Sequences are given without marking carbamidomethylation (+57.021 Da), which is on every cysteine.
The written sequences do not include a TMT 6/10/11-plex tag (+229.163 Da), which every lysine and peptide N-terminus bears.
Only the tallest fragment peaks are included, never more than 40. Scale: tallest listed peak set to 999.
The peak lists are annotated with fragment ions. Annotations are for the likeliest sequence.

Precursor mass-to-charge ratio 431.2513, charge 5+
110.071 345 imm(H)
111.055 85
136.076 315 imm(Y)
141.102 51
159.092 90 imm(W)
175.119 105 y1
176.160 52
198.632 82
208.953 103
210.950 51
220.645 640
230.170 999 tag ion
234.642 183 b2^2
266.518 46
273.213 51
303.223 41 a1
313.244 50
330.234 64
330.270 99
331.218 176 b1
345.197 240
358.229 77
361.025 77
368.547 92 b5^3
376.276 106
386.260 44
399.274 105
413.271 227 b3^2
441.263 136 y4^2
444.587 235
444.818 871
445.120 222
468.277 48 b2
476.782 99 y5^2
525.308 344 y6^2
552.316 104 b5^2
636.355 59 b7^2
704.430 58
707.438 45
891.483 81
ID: THKYDPAWKYR
Confidence: very high, 99%
Next best: none
PTMs: only the fixed ones
Theoretical neutral mass: 2151.2198 Da
Precursor mass error: +0.2 ppm
Intensity explained: 49%
Backbone bonds with an ion: 7 of 10
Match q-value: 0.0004
Protein match: Gastricsin (PGC, P20142)
Protein positions: 45-55
Taxon: Homo sapiens
Stretches of unproven order: Y4-D5, W8-Y10

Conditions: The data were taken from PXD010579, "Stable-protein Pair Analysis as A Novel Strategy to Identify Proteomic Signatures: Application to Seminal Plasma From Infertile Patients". Material from Homo sapiens was analysed. Cell-free seminal plasma; reduction with TCEP, alkylation with IAA, acetone precipitation, trypsin digestion; TMT 10-plex labelling, C18 clean-up; nano-LC C18 320 min gradient on LTQ-Orbitrap Velos, positive mode, top-50 HCD MS2. The sample: material: seminal plasma. enzyme=trypsin. These are HCD spectra acquired on LTQ Orbitrap Velos.